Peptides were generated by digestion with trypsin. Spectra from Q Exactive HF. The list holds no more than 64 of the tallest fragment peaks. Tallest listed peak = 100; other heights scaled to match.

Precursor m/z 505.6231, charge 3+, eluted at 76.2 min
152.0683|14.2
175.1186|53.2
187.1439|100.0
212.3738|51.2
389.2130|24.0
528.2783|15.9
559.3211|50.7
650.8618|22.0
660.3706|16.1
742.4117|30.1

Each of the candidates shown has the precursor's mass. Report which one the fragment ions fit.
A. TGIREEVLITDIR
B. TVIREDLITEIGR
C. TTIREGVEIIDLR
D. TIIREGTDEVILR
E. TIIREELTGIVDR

E, that is, TIIREELTGIVDR.

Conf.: near certain, 99%
Fragment ions:
| m/z | ion |
|---|---|
| 175.1186 | y1 |
| 187.1439 | a2 |
| 389.2130 | y3 |
| 528.2783 | int IREE |
| 559.3211 | y5 |
| 650.8618 | y11 2+ |
| 660.3706 | y6 |
| 742.4117 | b6 |